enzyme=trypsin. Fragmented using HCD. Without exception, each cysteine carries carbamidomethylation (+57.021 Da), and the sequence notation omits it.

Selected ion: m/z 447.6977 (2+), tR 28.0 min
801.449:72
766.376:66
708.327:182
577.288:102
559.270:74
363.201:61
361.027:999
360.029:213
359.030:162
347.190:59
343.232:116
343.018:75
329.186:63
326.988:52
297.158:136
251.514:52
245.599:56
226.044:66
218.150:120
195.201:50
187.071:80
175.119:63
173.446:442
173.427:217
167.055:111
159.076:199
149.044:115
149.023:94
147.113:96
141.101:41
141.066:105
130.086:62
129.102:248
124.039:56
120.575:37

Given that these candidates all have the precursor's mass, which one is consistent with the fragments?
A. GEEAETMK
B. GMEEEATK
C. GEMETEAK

Answer C: GEMETEAK.

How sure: 99%
Marked peaks: 147.113 y1, 218.150 y2, 347.190 y3, 577.288 y5, 708.327 y6, 187.071 b2, 129.102 y1-H2O, 130.086 y1-NH3, 329.186 y3-H2O, 559.270 y5-H2O, 159.076 a2